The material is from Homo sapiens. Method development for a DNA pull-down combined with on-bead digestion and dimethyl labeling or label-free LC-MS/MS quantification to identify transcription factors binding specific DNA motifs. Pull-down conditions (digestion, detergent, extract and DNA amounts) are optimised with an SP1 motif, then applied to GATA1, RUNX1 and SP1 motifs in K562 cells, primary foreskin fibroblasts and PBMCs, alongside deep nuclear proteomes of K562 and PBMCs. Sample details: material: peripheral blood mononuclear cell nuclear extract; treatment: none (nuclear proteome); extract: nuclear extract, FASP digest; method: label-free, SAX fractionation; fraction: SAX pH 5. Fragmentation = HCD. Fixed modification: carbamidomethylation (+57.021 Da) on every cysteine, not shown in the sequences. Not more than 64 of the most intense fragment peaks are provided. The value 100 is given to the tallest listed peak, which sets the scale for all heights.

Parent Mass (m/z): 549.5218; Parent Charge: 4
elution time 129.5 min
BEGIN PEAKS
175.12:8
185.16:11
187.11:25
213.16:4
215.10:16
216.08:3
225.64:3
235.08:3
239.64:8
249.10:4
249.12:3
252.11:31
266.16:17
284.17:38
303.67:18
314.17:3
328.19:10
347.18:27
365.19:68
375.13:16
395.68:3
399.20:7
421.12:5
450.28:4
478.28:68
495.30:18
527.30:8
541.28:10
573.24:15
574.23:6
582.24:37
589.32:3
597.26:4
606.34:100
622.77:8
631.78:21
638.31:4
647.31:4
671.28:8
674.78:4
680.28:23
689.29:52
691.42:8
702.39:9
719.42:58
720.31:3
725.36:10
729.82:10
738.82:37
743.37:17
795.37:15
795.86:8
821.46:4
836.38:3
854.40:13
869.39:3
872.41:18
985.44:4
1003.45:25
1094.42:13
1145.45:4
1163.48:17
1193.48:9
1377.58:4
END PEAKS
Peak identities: 284.17 y2 +HK | 399.20 y3 +D | 527.30 y4 +K | 743.37 y6 +SE | 872.41 y7 +E | 1003.45 y8 +M | 1163.48 y9 +C | 582.24 y9++ | 631.78 y10++ +V | 1377.58 y11 +D | 689.29 y11++ | 738.82 y12++ +V | 795.37 y13++ +I | 252.11 b2 +HN | 365.19 b3 +I | 478.28 b4 +L | 239.64 b4++ | 606.34 b5 +Q | 303.67 b5++ | 719.42 b6 +I | 266.16 y2-H2O | 725.36 y6-H2O | 854.40 y7-H2O | 985.44 y8-H2O | 573.24 y9-H2O++ | 622.77 y10-H2O++ | 680.28 y11-H2O++ | 729.82 y12-H2O++ | 235.08 b2-NH3 | 347.18 b3-H2O | 589.32 b5-NH3 | 702.39 b6-NH3 | 450.28 a4 | 691.42 a6 | 185.16 internal IV-CO | 187.11 internal VD-CO | 213.16 internal IV | 215.10 internal VD | 314.17 internal VDV | 328.19 internal IVD | 375.13 internal DVC | 421.12 internal CME
Proposed sequence: HNILQIVDVCMESEKDHK - very high
PTMs: only the fixed ones
Monoisotopic mass: 2194.0511 Da
Mass error: +3.2 ppm
Bond coverage: 14 of 17
Source protein: Probable ATP-dependent RNA helicase DDX17 (DDX17, Q92841)
Precursor neutral mass: 2194.058 Da
Residues whose order the peaks leave open: H1-N2, S13-E14, H17-K18